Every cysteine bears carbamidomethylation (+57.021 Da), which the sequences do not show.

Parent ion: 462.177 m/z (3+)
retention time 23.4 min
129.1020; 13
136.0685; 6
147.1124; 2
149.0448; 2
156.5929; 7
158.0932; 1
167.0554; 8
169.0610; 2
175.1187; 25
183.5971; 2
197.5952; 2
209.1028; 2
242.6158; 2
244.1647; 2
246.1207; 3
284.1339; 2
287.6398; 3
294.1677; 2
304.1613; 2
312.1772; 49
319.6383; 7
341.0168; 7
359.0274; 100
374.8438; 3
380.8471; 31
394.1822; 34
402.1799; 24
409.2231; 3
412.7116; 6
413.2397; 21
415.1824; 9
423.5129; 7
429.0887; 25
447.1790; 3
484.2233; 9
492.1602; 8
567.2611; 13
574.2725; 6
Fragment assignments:
175.12: y1
312.18: y2
156.59: y2(2+)
484.22: y4
242.62: y4(2+)
158.09: y1-17
294.17: y2-18
567.26: y5-64
169.06: b2-18
492.16: b4-18
Best match: EGS[Phospho]RPM[Oxidation]M[Oxidation]GDHR
Match confidence: fairly high, 90%
Competing matches: n/a
PTMs: phosphorylation on S3, oxidation on M6 and oxidation on M7 | Share of listed intensity explained: 26% | Bonds covered: 3 of 10 | Neutral mass: 1383.509 Da

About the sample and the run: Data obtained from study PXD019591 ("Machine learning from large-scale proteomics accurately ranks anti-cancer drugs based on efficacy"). The analysed material came from Homo sapiens. Conditions of this sample: material: cancer cell line. The proteins were cleaved with trypsin. Instrument for these spectra: Q Exactive Plus.